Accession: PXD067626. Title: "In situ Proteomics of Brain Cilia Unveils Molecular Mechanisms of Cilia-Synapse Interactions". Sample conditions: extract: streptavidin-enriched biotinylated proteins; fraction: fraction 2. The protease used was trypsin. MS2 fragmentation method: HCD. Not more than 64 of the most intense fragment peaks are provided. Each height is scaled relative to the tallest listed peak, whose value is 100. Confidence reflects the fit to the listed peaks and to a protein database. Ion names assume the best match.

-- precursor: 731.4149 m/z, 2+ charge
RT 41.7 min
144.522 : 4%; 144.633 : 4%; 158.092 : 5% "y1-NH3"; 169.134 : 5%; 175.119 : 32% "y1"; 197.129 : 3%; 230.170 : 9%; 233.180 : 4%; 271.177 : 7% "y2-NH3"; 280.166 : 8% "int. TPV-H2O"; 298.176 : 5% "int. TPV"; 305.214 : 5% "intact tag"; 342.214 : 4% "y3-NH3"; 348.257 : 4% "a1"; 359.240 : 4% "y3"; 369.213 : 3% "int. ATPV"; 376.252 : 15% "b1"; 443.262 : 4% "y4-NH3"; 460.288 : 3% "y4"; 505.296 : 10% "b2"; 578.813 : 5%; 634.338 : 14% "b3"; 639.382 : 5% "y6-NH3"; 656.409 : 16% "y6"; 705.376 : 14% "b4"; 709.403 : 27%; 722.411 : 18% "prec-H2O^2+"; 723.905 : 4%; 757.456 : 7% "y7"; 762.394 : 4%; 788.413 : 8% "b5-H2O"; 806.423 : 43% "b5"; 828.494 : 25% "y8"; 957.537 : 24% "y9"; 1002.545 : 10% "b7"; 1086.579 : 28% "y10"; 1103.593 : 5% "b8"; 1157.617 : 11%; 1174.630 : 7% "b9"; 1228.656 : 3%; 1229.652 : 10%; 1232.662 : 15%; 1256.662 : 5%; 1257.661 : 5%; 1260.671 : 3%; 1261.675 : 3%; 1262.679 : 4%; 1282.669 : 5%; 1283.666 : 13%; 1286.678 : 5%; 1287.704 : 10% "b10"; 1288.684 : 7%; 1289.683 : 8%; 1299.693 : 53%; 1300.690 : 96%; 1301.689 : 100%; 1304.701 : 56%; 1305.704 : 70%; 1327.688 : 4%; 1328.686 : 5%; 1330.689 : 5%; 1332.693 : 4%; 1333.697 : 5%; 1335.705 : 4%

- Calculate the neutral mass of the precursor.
  With 1.00728 as the proton mass, (m/z − 1.00728) × 2 = 1460.815 Da.

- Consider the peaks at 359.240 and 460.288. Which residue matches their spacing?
  The spacing of 101.048 matches threonine (T), whose residue mass is 101.048.

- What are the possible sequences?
  [TMTpro]-AEEATPVTALR - 99%

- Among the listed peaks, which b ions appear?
  b1, b2, b3, b4, b5, b7, b8, b9 and b10.

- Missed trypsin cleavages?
  No, none.

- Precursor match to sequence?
  Error -0.5 ppm vs. calculated m/z 731.4153.

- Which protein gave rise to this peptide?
  Band 4.1-like protein 3 (Epb41l3, Q9WV92), residues 514 to 524 (shared; other genes: 1).